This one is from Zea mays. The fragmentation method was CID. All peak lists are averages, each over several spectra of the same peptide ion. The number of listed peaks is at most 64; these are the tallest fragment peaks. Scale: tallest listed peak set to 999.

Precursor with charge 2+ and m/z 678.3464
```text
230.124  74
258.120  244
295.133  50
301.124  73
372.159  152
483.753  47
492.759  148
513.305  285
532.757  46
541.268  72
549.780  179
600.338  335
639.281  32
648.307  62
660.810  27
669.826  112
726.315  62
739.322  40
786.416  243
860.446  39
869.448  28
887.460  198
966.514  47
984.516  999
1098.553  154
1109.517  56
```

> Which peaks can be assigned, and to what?
230.124 a2; 258.120 b2; 301.124 int(WN); 372.159 b3; 483.753 y9-H2O^2+; 492.759 y9^2+; 513.305 y5; 541.268 y10-NH3^2+; 549.780 y10^2+; 600.338 y6; 669.826 precursor-NH3^2+; 786.416 y7; 869.448 y8-H2O; 887.460 y8; 984.516 y9; 1098.553 y10

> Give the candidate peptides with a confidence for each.
AWNPTWSPAAVR
Conf.: 0.99
Competing matches: -

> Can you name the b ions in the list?
b2 and b3.

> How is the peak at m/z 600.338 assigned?
You are looking at y6 at m/z 600.338, which corresponds to the last 6 residues (SPAAVR), charge 1+.